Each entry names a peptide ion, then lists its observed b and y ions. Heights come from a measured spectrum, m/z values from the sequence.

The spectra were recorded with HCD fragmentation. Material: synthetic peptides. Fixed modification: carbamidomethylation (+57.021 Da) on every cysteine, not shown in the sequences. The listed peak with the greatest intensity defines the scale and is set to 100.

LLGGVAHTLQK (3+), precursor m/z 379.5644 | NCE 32
pic 138.089 / 4 (y2++)
pic 147.113 / 100 (y1)
pic 227.175 / 17 (b2)
pic 275.171 / 19 (y2)
pic 313.685 / 17 (y5++)
pic 349.203 / 17 (y6++)
pic 388.255 / 18 (y3)
pic 398.737 / 9 (y7++)
pic 427.248 / 12 (y8++)
pic 455.759 / 41 (y9++)
pic 489.303 / 39 (y4)
pic 512.301 / 10 (y10++)
pic 626.362 / 40 (y5)
pic 697.399 / 55 (y6)
pic 853.489 / 11 (y8)
pic 910.510 / 22 (y9)

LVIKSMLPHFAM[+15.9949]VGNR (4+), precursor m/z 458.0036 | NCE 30
pic 175.119 / 28 (y1)
pic 213.160 / 50 (b2)
pic 289.162 / 26 (y2)
pic 332.166 / 5 (y6++)
pic 346.183 / 100 (y3)
pic 389.563 / 7 (b10+++)
pic 413.242 / 5 (b11+++)
pic 445.252 / 52 (y4)
pic 474.229 / 27 (y8++)
pic 501.923 / 20 (y13+++)
pic 510.307 / 28 (b9++)
pic 522.756 / 74 (y9++)
pic 579.298 / 7 (y10++)
pic 583.841 / 7 (b10++)
pic 592.287 / 7 (y5)
pic 619.360 / 65 (b11++)
pic 663.324 / 19 (y6)
pic 672.411 / 17 (b6)
pic 688.334 / 45 (y12++)
pic 692.878 / 16 (b12++)
pic 752.382 / 27 (y13++)
pic 785.495 / 7 (b7)
pic 810.393 / 31 (y7)
pic 947.452 / 5 (y8)
pic 1044.504 / 21 (y9)

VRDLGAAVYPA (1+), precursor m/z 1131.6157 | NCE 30
pic 187.108 / 50 (y2)
pic 256.177 / 41 (b2)
pic 350.171 / 22 (y3)
pic 371.204 / 67 (b3)
pic 541.309 / 31 (b5)
pic 683.383 / 48 (b7)
pic 782.452 / 67 (b8)
pic 945.515 / 100 (b9)

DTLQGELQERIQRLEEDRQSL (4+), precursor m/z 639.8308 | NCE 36
pic 132.102 / 9 (y1)
pic 217.082 / 20 (b2)
pic 219.134 / 2 (y2)
pic 330.166 / 3 (b3)
pic 347.193 / 2 (y3)
pic 503.294 / 4 (y4)
pic 514.950 / 3 (y12+++)
pic 557.964 / 1 (y13+++)
pic 600.650 / 5 (y14+++)
pic 618.321 / 3 (y5)
pic 638.345 / 11 (y15+++)
pic 681.359 / 6 (y16+++)
pic 693.870 / 2 (y11++)
pic 700.366 / 100 (y17+++)
pic 706.362 / 2 (b12++)
pic 737.377 / 35 (b18+++)
pic 743.052 / 83 (y18+++)
pic 771.921 / 1 (y12++)
pic 780.747 / 34 (y19+++)

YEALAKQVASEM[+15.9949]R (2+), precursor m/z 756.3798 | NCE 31
pic 175.119 / 6 (y1)
pic 293.113 / 51 (b2)
pic 322.154 / 17 (y2)
pic 364.150 / 100 (b3)
pic 451.197 / 3 (y3)
pic 477.234 / 20 (b4)
pic 482.748 / 11 (y8++)
pic 518.266 / 13 (y9++)
pic 538.229 / 18 (y4)
pic 548.271 / 20 (b5)
pic 574.808 / 16 (y10++)
pic 609.266 / 33 (y5)
pic 610.327 / 53 (y11++)
pic 674.848 / 15 (y12++)
pic 676.366 / 6 (b6)
pic 708.334 / 35 (y6)
pic 804.425 / 19 (b7)
pic 836.393 / 63 (y7)
pic 903.493 / 15 (b8)
pic 964.488 / 50 (y8)
pic 974.531 / 7 (b9)
pic 1035.525 / 44 (y9)
pic 1148.609 / 8 (y10)
pic 1190.605 / 5 (b11)
pic 1219.646 / 11 (y11)

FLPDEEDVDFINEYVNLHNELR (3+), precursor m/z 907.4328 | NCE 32
pic 175.119 / 24 (y1)
pic 261.160 / 36 (b2)
pic 288.203 / 34 (y2)
pic 334.677 / 15 (y5++)
pic 391.219 / 3 (y6++)
pic 417.246 / 13 (y3)
pic 448.241 / 11 (y7++)
pic 497.775 / 12 (y8++)
pic 531.289 / 46 (y4)
pic 579.307 / 15 (y9++)
pic 643.828 / 5 (y10++)
pic 668.347 / 83 (y5)
pic 700.849 / 24 (y11++)
pic 757.392 / 18 (y12++)
pic 781.432 / 31 (y6)
pic 830.926 / 20 (y13++)
pic 888.439 / 26 (y14++)
pic 895.474 / 100 (y7)
pic 937.973 / 11 (y15++)
pic 994.543 / 55 (y8)
pic 1060.008 / 7 (y17++)
pic 1124.529 / 10 (y18++)
pic 1157.606 / 48 (y9)
pic 1182.043 / 10 (y19++)
pic 1230.569 / 17 (y20++)
pic 1286.649 / 28 (y10)
pic 1400.692 / 58 (y11)
pic 1513.776 / 20 (y12)
pic 1660.844 / 10 (y13)
pic 1775.871 / 10 (y14)

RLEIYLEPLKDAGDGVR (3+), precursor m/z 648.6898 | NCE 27
pic 331.209 / 38 (y3)
pic 409.212 / 23 (y8++)
pic 503.257 / 8 (y5)
pic 512.319 / 8 (b4)
pic 514.280 / 100 (y10++)
pic 574.294 / 23 (y6)
pic 675.382 / 31 (b5)
pic 685.888 / 23 (b11++)
pic 689.321 / 62 (y7)
pic 788.466 / 23 (b6)
pic 807.430 / 23 (b14++)
pic 817.416 / 23 (y8)
pic 917.509 / 85 (b7)
pic 1027.553 / 23 (y10)
pic 1127.646 / 15 (b9)

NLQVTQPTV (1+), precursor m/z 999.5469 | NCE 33
pic 219.134 / 12 (y2)
pic 228.134 / 38 (b2)
pic 316.187 / 41 (y3)
pic 356.193 / 100 (b3)
pic 444.245 / 3 (y4)
pic 455.261 / 25 (b4)
pic 556.309 / 10 (b5)
pic 684.367 / 2 (b6)

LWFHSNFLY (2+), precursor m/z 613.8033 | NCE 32
pic 182.081 / 68 (y1)
pic 295.165 / 17 (y2)
pic 300.171 / 9 (b2)
pic 393.190 / 6 (b6++)
pic 447.239 / 2 (b3)
pic 466.724 / 2 (b7++)
pic 584.298 / 8 (b4)
pic 671.330 / 10 (b5)
pic 780.367 / 6 (y6)
pic 785.373 / 34 (b6)
pic 927.436 / 4 (y7)
pic 932.441 / 100 (b7)
pic 1045.525 / 16 (b8)
pic 1113.515 / 3 (y8)

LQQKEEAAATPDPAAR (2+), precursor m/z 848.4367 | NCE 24
pic 175.119 / 4 (y1)
pic 242.150 / 13 (b2)
pic 246.156 / 3 (y2)
pic 370.208 / 12 (b3)
pic 414.246 / 100 (y4)
pic 498.303 / 5 (b4)
pic 626.326 / 40 (y6)
pic 627.346 / 17 (b5)
pic 663.836 / 7 (y13++)
pic 727.373 / 28 (y7)
pic 727.865 / 19 (y14++)
pic 756.389 / 13 (b6)
pic 798.410 / 29 (y8)
pic 827.426 / 13 (b7)
pic 869.448 / 24 (y9)
pic 898.463 / 17 (b8)
pic 940.485 / 16 (y10)
pic 969.500 / 23 (b9)
pic 1069.527 / 12 (y11)
pic 1070.548 / 26 (b10)
pic 1198.570 / 27 (y12)
pic 1282.627 / 37 (b12)
pic 1326.665 / 8 (y13)
pic 1454.723 / 6 (y14)

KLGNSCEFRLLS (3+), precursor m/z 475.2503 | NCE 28
pic 106.050 / 43 (y1)
pic 219.134 / 8 (y2)
pic 242.186 / 5 (b2)
pic 250.645 / 5 (b5++)
pic 299.208 / 1 (b3)
pic 330.660 / 2 (b6++)
pic 395.182 / 1 (b7++)
pic 413.251 / 6 (b4)
pic 462.734 / 2 (y7++)
pic 488.319 / 11 (y4)
pic 500.283 / 14 (b5)
pic 546.766 / 53 (b9++)
pic 603.308 / 100 (b10++)
pic 635.388 / 40 (y5)
pic 659.850 / 61 (b11++)
pic 764.430 / 28 (y6)
pic 789.356 / 5 (b7)
pic 924.461 / 2 (y7)

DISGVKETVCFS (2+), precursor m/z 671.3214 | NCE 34
pic 106.050 / 12 (y1)
pic 229.118 / 58 (b2)
pic 253.118 / 100 (y2)
pic 316.150 / 11 (b3)
pic 373.172 / 19 (b4)
pic 413.149 / 26 (y3)
pic 415.716 / 3 (b8++)
pic 465.251 / 2 (b9++)
pic 472.240 / 20 (b5)
pic 729.378 / 13 (b7)
pic 830.425 / 22 (b8)
pic 870.403 / 8 (y7)
pic 929.494 / 22 (b9)
pic 969.471 / 2 (y8)
pic 1026.492 / 4 (y9)
pic 1089.525 / 11 (b10)
pic 1113.525 / 10 (y10)

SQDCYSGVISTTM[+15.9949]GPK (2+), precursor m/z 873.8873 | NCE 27
pic 216.098 / 45 (b2)
pic 244.166 / 2 (y2)
pic 301.187 / 14 (y3)
pic 331.125 / 31 (b3)
pic 448.222 / 7 (y4)
pic 491.155 / 19 (b4)
pic 549.270 / 11 (y5)
pic 650.318 / 16 (y6)
pic 654.219 / 12 (b5)
pic 708.828 / 3 (y13++)
pic 737.350 / 86 (y7)
pic 741.251 / 7 (b6)
pic 766.342 / 2 (y14++)
pic 798.272 / 5 (b7)
pic 850.434 / 91 (y8)
pic 897.341 / 14 (b8)
pic 949.502 / 17 (y9)
pic 1006.524 / 66 (y10)
pic 1010.425 / 7 (b9)
pic 1093.556 / 100 (y11)
pic 1256.619 / 40 (y12)
pic 1416.650 / 16 (y13)
pic 1531.677 / 26 (y14)

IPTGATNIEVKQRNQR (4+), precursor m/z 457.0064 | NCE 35
pic 175.119 / 13 (y1)
pic 211.144 / 5 (b2)
pic 303.178 / 1 (y2)
pic 310.186 / 3 (y7+++)
pic 351.194 / 6 (y5++)
pic 369.213 / 1 (b4)
pic 390.895 / 3 (y9+++)
pic 415.241 / 16 (y6++)
pic 417.220 / 4 (y3)
pic 440.250 / 3 (b5)
pic 462.592 / 3 (y11+++)
pic 464.775 / 56 (y7++)
pic 486.271 / 3 (y12+++)
pic 505.278 / 3 (y13+++)
pic 529.297 / 100 (y8++)
pic 538.961 / 5 (y14+++)
pic 541.298 / 2 (b6)
pic 571.311 / 4 (y15+++)
pic 585.839 / 39 (y9++)
pic 642.860 / 37 (y10++)
pic 655.341 / 8 (b7)
pic 693.384 / 43 (y11++)
pic 728.903 / 24 (y12++)
pic 757.413 / 68 (y13++)
pic 807.937 / 51 (y14++)